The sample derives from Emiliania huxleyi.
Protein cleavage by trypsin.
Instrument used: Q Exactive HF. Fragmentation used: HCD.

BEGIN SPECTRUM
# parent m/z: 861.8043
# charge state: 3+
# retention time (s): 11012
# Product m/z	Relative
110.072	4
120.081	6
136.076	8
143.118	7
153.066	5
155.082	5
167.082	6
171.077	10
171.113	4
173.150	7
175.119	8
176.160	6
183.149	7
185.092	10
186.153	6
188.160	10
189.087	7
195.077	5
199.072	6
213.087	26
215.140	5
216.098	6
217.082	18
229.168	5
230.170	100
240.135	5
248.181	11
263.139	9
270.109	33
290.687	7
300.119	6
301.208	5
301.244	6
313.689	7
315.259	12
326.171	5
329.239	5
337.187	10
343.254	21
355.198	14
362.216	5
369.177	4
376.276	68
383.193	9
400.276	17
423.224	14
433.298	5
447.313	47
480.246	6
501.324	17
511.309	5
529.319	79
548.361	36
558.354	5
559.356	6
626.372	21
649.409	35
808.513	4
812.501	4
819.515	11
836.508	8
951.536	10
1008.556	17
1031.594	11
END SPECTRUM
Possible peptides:
#1 (tmt)-LGEPPIDGITDTNPDGLTTAK(tmt) (very strong, 99%)
PTMs: a TMT 6/10/11-plex tag on the N-terminus and a TMT 6/10/11-plex tag on K21
Precursor error: +2.5 ppm
Intensity explained: 76%
Backbone bonds with an ion: 13 of 20
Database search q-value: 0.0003
Measured neutral mass: 2582.391 Da
Order not shown by the fragments: P5-I6, I9-N13, P14-D15, G16-L17
Matched peaks:
m/z 376.276: y1
m/z 447.313: y2
m/z 548.361: y3
m/z 649.409: y4
m/z 819.515: y6
m/z 1031.594: y8
m/z 343.254: b1
m/z 400.276: b2
m/z 529.319: b3
m/z 626.372: b4
m/z 836.508: b6
m/z 951.536: b7
m/z 1008.556: b8
m/z 511.309: b3-H2O
m/z 315.259: a1
m/z 501.324: a3
m/z 808.513: a6
m/z 143.118: internal GI-CO
m/z 171.113: internal GI
m/z 185.092: internal PD-CO
m/z 189.087: internal TD-CO
m/z 199.072: internal TD-H2O
m/z 213.087: internal PD
m/z 215.140: internal IT
m/z 216.098: internal TN
m/z 217.082: internal TD
m/z 270.109: internal PDG
m/z 326.171: internal PID
m/z 383.193: internal PIDG
m/z 423.224: internal PPID
m/z 480.246: internal PPIDG
m/z 230.170: intact tag